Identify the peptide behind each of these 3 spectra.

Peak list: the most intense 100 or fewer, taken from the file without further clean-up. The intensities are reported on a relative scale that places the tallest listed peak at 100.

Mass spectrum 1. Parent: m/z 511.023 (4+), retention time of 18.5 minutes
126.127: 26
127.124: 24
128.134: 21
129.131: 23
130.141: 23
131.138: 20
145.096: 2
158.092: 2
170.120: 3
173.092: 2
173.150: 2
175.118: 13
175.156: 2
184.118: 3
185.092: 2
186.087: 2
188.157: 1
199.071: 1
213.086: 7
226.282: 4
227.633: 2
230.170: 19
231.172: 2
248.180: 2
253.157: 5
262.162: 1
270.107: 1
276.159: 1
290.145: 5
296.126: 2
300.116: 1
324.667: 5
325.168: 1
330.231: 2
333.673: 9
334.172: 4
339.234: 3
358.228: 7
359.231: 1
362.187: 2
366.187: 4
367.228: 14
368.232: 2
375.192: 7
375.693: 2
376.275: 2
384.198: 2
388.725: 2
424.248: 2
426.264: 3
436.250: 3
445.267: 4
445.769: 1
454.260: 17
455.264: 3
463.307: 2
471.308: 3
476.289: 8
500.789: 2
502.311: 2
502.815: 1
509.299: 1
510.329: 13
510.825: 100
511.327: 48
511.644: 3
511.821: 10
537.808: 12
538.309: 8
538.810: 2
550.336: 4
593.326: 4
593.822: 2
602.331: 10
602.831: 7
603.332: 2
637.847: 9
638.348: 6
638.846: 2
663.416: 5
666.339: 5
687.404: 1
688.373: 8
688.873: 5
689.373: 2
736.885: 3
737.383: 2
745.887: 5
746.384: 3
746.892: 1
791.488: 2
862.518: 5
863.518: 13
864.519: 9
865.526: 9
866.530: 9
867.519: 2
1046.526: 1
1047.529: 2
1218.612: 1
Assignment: [+229.1629]-HSPDTAEGQLK[+229.1629]EDR
P(correct): 0.99
Modified residues: a TMT 6/10/11-plex tag on the N-terminus and a TMT 6/10/11-plex tag on K11
Explained intensity: 56%
Bond coverage: 12 of 13
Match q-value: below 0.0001
Order taken from the database: K11-E12
Interpreted peaks: tag reporter at 126.127 | tag reporter at 127.124 | tag reporter at 130.141 | tag reporter at 129.131 | tag reporter at 128.134 | tag reporter at 131.138 | cleaved tag at 230.170 | b2 at 454.260 | b1 at 367.228 | y1 at 175.118 | y7^2 at 537.808 | y8^2 at 602.331 | y9^2 at 637.847 | b4^2 at 333.673 | y10^2 at 688.373 | y7^2 iso1 at 538.309 | b5-H2O^2 at 375.192 | internal PD at 213.086 | y8^2 iso1 at 602.831 | a4 at 638.348 | b4 at 666.339 | b4-H2O^2 at 324.667 | y11^2 at 745.887 | y2 at 290.145 | y10^2 iso1 at 688.873 | y8-H2O^2 at 593.326 | b4^2 iso1 at 334.172 | y5^2 at 445.267 | b2 iso1 at 455.264 | a2 at 426.264 | a1 at 339.234 | y11^2 iso1 at 746.384 | b2-H2O at 436.250 | b1^2 at 184.118 | y11-H2O^2 at 736.885 | internal GQ at 186.087 | y8^2 iso2 at 603.332 | b2^2 at 227.633 | internal TA at 173.092 | b5-H2O^2 iso1 at 375.693 | y11-H2O^2 iso1 at 737.383 | y10^2 iso2 at 689.373 | y1-NH3 at 158.092 | y6-NH3^2 at 500.789 | internal TA-CO at 145.096 | internal SP at 185.092 | b5^2 at 384.198 | y8-H2O^2 iso1 at 593.822 | cleaved tag iso1 at 231.172 | b1 iso1 at 368.232 | y7^2 iso2 at 538.810 | y4^2 at 388.725 | y6^2 at 509.299 | b3^2 at 276.159 | internal SPD at 300.116 | y11^2 iso2 at 746.892 | b4-H2O^2 iso1 at 325.168 | y5^2 iso1 at 445.769

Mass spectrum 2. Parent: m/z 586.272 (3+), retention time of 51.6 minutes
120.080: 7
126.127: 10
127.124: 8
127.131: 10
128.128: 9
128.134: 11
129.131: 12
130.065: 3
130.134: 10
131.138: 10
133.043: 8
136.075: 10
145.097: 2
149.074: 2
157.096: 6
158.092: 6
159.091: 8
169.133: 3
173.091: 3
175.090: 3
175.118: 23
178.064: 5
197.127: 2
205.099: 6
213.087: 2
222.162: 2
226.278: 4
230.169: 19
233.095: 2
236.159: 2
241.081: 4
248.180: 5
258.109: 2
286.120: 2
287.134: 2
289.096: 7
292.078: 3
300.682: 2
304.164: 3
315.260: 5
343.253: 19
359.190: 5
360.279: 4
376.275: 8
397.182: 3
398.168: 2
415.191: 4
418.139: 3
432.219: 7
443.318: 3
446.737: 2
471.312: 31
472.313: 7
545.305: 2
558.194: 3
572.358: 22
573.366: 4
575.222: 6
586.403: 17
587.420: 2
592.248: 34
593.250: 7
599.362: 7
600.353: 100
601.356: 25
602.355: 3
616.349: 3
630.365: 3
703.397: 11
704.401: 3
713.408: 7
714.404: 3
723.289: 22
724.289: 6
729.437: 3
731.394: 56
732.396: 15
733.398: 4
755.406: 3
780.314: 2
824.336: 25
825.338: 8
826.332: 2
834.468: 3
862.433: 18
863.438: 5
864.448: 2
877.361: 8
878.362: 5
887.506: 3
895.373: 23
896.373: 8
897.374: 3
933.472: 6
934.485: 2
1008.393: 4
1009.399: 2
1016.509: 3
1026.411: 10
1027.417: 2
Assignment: [+229.1629]-LQEMMATMC[+57.0215]QER
P(correct): 0.99
Modified residues: a TMT 6/10/11-plex tag on the N-terminus and carbamidomethylation on C9
Explained intensity: 80%
Bond coverage: 11 of 11
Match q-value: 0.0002
Order taken from the database: none
Interpreted peaks: b3 at 600.353 | b4 at 731.394 | y4 at 592.248 | b2 at 471.312 | b3 iso1 at 601.356 | y6 at 824.336 | y7 at 895.373 | y1 at 175.118 | y5 at 723.289 | a3 at 572.358 | b1 at 343.253 | cleaved tag at 230.169 | b5 at 862.433 | b4 iso1 at 732.396 | tag reporter at 129.131 | a4 at 703.397 | tag reporter at 128.134 | tag reporter at 126.127 | tag reporter at 130.134 | tag reporter at 127.131 | tag reporter at 131.138 | y8 at 1026.411 | tag reporter at 128.128 | Imm-C(cam) at 133.043 | y6 iso1 at 825.338 | y7-H2O at 877.361 | y7 iso1 at 896.373 | tag reporter at 127.124 | internal C[+57.0215]Q at 289.096 | y3 at 432.219 | b2 iso1 at 472.313 | y4 iso1 at 593.250 | b6 at 933.472 | internal TM-CO at 205.099 | y4-NH3 at 575.222 | y1-NH3 at 158.092 | y5 iso1 at 724.289 | b5 iso1 at 863.438 | a1 at 315.260 | y7-H2O iso1 at 878.362 | a3 iso1 at 573.366 | b4 iso2 at 733.398 | y3-NH3 at 415.191 | b7-H2O at 1016.509 | y2 at 304.164 | internal MC[+57.0215] at 292.078 | a2 at 443.318 | a4 iso1 at 704.401 | internal AT at 173.091 | b3 iso2 at 602.355 | y7 iso2 at 897.374 | internal C[+57.0215]QE at 418.139 | internal AT-CO at 145.097 | internal TM at 233.095 | y2-NH3 at 287.134 | internal QE at 258.109 | y8 iso1 at 1027.417 | b5 iso2 at 864.448

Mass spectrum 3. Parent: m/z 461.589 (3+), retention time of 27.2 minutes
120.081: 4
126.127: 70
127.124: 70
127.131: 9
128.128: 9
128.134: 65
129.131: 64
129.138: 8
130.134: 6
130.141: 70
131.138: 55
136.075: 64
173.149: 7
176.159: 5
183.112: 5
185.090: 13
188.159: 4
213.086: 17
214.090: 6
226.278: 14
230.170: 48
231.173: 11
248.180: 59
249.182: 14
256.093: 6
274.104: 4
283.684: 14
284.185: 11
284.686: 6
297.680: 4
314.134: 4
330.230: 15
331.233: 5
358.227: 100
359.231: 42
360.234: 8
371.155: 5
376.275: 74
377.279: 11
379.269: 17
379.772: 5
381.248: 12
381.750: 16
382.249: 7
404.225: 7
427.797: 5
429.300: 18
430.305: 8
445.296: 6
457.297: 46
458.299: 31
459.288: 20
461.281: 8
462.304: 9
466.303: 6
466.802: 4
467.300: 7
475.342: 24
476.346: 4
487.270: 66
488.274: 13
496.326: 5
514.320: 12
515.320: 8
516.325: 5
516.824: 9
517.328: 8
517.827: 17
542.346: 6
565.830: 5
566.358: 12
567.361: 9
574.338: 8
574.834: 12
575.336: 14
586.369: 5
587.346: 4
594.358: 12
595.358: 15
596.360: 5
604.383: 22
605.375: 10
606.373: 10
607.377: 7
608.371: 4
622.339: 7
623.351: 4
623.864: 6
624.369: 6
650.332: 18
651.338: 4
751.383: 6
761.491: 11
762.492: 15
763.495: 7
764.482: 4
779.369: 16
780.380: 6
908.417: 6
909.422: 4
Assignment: [+229.1629]-QEYEEVK[+229.1629]
P(correct): 0.99
Modified residues: a TMT 6/10/11-plex tag on the N-terminus and a TMT 6/10/11-plex tag on K7
Explained intensity: 59%
Bond coverage: 6 of 6
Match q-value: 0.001
Order taken from the database: none
Interpreted peaks: b1 at 358.227 | y1 at 376.275 | tag reporter at 127.124 | tag reporter at 126.127 | tag reporter at 130.141 | b2 at 487.270 | tag reporter at 128.134 | Imm-Y at 136.075 | tag reporter at 129.131 | tag reporter at 131.138 | cleaved tag at 230.170 | b1 iso1 at 359.231 | y2 at 475.342 | y3 at 604.383 | b3 at 650.332 | b4 at 779.369 | a1 at 330.230 | b2 iso1 at 488.274 | y1 iso1 at 377.279 | cleaved tag iso1 at 231.173 | tag reporter at 127.131 | tag reporter at 128.128 | b1 iso2 at 360.234 | tag reporter at 129.138 | a3 at 622.339 | tag reporter at 130.134 | a4 at 751.383 | b5 at 908.417 | a1 iso1 at 331.233 | y3-H2O at 586.369 | y2 iso1 at 476.346 | b5 iso1 at 909.422 | b3 iso1 at 651.338

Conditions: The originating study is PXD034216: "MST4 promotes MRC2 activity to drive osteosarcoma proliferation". Sample species: Homo sapiens. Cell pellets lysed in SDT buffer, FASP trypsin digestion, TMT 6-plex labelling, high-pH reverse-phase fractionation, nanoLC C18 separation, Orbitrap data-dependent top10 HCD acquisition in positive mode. Protease used: trypsin. Which instrument and fragmentation? Orbitrap Fusion and HCD.